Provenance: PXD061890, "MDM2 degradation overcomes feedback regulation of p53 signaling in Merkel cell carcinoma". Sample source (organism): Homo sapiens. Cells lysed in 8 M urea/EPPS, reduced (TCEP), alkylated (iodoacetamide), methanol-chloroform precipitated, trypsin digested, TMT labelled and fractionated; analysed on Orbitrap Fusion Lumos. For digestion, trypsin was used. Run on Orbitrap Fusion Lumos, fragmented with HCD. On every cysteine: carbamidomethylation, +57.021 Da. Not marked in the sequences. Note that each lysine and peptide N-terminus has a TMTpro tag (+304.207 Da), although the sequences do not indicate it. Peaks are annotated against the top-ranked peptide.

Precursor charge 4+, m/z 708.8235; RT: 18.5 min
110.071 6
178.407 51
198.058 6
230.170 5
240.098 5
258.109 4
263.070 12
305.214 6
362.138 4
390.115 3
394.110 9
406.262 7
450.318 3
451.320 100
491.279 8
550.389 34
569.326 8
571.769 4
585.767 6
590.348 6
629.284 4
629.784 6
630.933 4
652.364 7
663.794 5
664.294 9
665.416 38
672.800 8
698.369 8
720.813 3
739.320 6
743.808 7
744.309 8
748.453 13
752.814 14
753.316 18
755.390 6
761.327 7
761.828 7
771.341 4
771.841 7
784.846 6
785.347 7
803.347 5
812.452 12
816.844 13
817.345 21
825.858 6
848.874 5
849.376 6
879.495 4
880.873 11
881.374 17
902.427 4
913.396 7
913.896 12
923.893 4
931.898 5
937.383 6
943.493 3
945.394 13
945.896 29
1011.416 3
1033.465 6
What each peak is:
110.07,Imm-H
240.10,int QE-H2O
258.11,int QE
263.07,int M(+15.99)D
305.21,intact tag
362.14,int M(+15.99)DV
394.11,int MM(+15.99)D
406.26,b(1)
451.32,y(1)
550.39,y(2)
569.33,b(2)
585.77,b(7)++
629.28,b(8)++
629.78,b(8)++ isotope
663.79,b(9)-H2O++
665.42,y(3)
672.80,b(9)++
698.37,b(3)
743.81,b(10)-H2O++
744.31,b(10)-H2O++ isotope
748.45,y(4)-CH4SO
752.81,b(10)++
753.32,b(10)++ isotope
755.39,b(4)
812.45,y(4)
816.84,b(11)++
817.35,b(11)++ isotope
879.50,y(5)-CH4SO
880.87,b(12)++
881.37,b(12)++ isotope
902.43,b(5)
943.49,y(5)
945.39,b(13)++
1033.47,b(6)
Rank 1: TYEGM(+15.99)MHSSCQQEMM(+15.99)DVK (0.90); else TYEGM(+15.99)MHSSCQQEM(+15.99)MDVK (0.05)
Too few site-determining ions to place the modification firmly.
Modifications: oxidation on M5 and oxidation on M15
Formula: C103[13C]14H188N26[15N]4O40S5
Matched intensity: 64%
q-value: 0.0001
Precursor neutral mass: 2831.265 Da
Order not fixed by the main ion series: none